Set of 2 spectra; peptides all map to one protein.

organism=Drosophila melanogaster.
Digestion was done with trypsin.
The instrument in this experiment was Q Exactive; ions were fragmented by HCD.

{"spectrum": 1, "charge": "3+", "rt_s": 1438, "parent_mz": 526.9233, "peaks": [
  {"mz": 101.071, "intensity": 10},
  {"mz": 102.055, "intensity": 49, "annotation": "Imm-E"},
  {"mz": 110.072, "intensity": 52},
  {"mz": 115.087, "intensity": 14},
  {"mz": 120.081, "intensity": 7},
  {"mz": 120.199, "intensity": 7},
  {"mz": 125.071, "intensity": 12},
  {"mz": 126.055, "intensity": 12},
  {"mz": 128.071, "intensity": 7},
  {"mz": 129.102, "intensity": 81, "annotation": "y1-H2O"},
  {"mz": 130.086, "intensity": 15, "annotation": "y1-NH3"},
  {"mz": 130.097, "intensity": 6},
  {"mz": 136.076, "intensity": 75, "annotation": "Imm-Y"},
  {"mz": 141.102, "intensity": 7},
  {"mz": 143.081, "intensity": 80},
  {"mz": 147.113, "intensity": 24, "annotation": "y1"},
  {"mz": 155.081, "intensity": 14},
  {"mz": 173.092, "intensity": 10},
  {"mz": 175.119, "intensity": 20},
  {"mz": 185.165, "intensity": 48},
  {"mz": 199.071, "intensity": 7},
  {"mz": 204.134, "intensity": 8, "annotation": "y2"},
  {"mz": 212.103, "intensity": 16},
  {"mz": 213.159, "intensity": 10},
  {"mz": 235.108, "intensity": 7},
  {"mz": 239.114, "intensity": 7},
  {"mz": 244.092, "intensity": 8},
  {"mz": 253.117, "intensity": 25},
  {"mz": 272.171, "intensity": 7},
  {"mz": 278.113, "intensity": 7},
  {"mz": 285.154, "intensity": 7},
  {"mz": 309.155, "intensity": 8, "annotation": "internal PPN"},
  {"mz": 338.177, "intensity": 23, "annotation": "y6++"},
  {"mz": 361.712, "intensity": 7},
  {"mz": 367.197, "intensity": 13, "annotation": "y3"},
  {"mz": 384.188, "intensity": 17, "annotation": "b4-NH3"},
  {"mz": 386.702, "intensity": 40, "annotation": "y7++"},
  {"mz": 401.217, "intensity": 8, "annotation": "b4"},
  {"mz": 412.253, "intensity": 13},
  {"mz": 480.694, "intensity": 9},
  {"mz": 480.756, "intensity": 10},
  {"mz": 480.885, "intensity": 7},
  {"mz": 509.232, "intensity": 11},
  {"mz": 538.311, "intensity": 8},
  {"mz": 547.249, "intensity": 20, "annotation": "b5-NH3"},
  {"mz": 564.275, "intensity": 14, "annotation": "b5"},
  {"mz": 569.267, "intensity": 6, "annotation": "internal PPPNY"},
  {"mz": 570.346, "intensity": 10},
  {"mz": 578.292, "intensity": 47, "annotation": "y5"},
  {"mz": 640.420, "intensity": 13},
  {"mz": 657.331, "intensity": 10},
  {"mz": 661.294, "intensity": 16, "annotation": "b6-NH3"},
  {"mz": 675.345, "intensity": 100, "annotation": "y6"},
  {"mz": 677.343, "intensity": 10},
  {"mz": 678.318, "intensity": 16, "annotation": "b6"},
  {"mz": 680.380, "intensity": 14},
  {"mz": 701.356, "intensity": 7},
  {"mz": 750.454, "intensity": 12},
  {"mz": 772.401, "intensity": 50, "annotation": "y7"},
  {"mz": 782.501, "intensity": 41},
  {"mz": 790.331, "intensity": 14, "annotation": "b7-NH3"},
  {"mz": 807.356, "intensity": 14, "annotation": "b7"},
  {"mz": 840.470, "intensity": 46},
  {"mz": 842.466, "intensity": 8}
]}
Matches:
1. KTGNYNEPPPNYGK, probability 0.99

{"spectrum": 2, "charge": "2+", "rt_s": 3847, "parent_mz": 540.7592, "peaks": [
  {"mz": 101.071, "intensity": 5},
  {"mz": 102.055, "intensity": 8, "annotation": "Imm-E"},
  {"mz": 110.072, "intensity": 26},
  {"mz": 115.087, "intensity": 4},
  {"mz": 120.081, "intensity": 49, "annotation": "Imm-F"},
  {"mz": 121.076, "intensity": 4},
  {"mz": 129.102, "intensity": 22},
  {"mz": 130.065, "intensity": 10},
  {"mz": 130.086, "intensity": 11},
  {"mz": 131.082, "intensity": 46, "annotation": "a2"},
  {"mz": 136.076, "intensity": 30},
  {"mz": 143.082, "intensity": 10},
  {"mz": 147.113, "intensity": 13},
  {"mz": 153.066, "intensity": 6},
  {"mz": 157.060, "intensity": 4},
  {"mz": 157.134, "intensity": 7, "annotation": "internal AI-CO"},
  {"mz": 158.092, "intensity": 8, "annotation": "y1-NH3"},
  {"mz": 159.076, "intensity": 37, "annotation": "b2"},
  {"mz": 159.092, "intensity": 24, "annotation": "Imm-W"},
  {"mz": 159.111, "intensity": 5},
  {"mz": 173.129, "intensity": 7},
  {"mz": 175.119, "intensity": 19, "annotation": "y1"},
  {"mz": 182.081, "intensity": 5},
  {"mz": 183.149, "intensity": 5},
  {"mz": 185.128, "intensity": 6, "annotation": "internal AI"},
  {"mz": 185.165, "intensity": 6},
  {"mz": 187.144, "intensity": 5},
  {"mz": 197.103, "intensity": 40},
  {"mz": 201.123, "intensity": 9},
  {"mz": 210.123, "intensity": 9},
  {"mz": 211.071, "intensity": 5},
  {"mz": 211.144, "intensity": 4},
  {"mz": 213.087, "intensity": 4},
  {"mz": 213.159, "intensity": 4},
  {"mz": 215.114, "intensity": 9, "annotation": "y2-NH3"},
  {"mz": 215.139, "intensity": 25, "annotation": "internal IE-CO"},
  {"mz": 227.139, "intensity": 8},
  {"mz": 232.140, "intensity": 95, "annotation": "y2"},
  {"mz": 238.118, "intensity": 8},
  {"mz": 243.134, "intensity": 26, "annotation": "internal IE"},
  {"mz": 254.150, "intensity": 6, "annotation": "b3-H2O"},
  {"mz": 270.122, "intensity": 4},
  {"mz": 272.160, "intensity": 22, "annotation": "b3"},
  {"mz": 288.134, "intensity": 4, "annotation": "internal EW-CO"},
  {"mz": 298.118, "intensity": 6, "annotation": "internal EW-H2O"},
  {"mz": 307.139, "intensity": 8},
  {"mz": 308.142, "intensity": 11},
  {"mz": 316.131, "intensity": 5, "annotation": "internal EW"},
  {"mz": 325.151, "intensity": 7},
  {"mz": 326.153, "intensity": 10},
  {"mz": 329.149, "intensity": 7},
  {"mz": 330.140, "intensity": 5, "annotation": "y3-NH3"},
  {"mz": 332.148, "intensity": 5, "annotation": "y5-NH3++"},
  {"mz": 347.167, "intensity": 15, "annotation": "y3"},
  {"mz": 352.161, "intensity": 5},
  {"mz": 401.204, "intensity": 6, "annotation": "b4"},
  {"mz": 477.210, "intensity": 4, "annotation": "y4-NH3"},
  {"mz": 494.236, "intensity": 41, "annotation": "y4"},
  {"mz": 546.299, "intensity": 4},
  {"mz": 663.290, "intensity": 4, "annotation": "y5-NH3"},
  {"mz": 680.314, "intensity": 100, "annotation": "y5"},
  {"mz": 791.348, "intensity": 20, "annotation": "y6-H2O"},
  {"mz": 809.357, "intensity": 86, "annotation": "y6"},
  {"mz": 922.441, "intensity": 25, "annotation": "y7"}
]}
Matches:
1. SAIEWFDGR, probability 0.99

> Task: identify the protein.
RNA-binding protein cabeza (caz, Q27294).

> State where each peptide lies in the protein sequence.
KTGNYNEPPPNYGK (30-43), SAIEWFDGR (184-192).

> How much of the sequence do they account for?
23 of 399 residues (6%).